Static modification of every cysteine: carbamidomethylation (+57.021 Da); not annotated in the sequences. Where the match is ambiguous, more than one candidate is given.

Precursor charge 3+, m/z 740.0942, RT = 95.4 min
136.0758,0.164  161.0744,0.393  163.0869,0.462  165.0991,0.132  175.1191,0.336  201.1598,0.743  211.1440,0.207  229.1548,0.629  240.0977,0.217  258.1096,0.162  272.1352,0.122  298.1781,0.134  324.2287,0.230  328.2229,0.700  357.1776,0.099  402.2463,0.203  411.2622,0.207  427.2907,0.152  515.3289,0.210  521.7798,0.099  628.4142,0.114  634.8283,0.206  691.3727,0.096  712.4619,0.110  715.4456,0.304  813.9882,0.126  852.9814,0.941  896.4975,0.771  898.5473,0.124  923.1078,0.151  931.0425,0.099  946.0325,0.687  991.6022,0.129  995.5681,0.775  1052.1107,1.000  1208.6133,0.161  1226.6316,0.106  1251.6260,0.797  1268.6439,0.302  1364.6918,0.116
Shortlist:
  [+28.0313]-SIVVSPILIPENQRQPFPR, strong
Mods: dimethylation on the N-terminus | Calculated mass: 2217.2634 Da | Precursor error: -1.2 ppm | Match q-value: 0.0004
Ions assigned: 175.1191 [y1], 521.7798 [y8²⁺], 1268.6439 [y10], 634.8283 [y10²⁺], 691.3727 [y11²⁺], 852.9814 [y14²⁺], 896.4975 [y15²⁺], 946.0325 [y16²⁺], 995.5681 [y17²⁺], 1052.1107 [y18²⁺], 229.1548 [b2], 328.2229 [b3], 427.2907 [b4], 1251.6260 [y10-NH3], 211.1440 [b2-H2O], 201.1598 [a2], 298.1781 [SPI internal], 324.2287 [PIL internal], 411.2622 [SPIL internal]

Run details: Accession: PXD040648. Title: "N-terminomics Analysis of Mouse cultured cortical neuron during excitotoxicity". The sample derives from Mus musculus. Conditions of this sample: strain: C57BL/6; material: primary cortical neurons (embryonic, 7 days in vitro); medium: neurobasal medium with B27; extract: N-terminal peptide enrichment (TAILS); fraction: fraction 2. Digestion of the proteins employed trypsin. These are HCD spectra acquired on LTQ Orbitrap.